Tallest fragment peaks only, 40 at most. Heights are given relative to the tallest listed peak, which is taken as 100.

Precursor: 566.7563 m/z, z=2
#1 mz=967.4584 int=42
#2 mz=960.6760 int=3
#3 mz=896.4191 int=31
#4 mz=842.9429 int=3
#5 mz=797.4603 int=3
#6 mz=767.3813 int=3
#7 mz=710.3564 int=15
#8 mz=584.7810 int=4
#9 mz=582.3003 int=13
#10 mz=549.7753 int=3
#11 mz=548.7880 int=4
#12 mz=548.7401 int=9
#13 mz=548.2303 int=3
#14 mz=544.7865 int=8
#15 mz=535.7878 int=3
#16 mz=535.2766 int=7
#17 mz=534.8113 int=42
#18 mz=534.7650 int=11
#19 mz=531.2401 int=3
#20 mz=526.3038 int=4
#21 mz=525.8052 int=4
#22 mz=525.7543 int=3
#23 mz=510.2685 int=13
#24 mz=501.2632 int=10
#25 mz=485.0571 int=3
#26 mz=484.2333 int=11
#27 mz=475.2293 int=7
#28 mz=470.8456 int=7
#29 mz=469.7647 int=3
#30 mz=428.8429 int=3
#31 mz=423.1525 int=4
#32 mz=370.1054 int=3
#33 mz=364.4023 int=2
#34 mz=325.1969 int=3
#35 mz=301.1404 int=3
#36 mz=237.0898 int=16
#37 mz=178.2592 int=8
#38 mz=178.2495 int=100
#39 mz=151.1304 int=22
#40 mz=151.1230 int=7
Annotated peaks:
| m/z | ion |
|---|---|
| 237.0898 | y2 |
| 423.1525 | y4 |
| 531.2401 | y10^2+ |
| 325.1969 | b3 |
| 582.3003 | b6 |
| 710.3564 | b7 |
| 767.3813 | b8 |
| 896.4191 | b9 |
| 967.4584 | b10 |
| 484.2333 | b10^2+ |
| 475.2293 | b10-H2O^2+ |
Possible sequences: {"APRAGEQGEAM[+15.9949]": 0.99}
Elemental formula: C44H73N15O18S
Mass error: +0.2 ppm
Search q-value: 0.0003
From protein: Protein PRRC2B (PRRC2B, Q5JSZ5)
Position in protein: 1519-1529
Species: Homo sapiens

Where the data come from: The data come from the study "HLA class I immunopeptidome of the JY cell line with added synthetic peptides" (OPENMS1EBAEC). Sample from Homo sapiens. Experimental condition: strain: JY cell line. Data were acquired on peptides that had not been treated with a protease. The spectra were recorded with CID fragmentation.